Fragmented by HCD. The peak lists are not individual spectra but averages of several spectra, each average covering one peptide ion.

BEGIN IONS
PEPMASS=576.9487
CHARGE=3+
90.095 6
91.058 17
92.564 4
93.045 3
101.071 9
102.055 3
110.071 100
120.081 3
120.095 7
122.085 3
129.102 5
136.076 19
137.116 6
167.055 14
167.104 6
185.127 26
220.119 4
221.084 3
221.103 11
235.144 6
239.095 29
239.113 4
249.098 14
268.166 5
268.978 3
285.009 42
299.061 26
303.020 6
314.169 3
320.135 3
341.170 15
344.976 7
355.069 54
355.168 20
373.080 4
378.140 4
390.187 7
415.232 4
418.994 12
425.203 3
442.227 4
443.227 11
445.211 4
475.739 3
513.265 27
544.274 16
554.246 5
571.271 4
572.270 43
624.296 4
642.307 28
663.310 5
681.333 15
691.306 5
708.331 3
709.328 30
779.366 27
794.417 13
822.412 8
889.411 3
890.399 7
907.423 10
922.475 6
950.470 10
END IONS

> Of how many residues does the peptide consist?
Number of residues: 13.

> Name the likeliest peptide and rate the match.
R[+10.0083]FEEHLQHEAQER[+10.0083]
Estimated confidence: 99%

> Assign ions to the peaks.
ion	m/z
Imm-Q	101.071
Imm-E	102.055
Imm-H	110.071
Imm-F	120.081
y1	185.127
y2	314.169
b5(2+)	355.168
y6(2+)	390.187
a3	415.232
y3	442.227
b3	443.227
y7-H2O(2+)	445.211
b7(2+)	475.739
y4	513.265
a4	544.274
prec-NH3(3+)	571.271
b4	572.270
y5-H2O	624.296
y5	642.307
a5	681.333
b11(2+)	708.331
b5	709.328
y6	779.366
a6	794.417
b6	822.412
y7-H2O	889.411
y7-NH3	890.399
y7	907.423
a7	922.475
b7	950.470

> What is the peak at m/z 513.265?
The peak at m/z 513.265 is assigned to y4, which represents the last 4 residues (AQER), charge 1+.

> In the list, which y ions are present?
y1, y2, y3, y4, y5, y6 and y7.

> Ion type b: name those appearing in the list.
b3, b4, b5, b6, b7 and b11.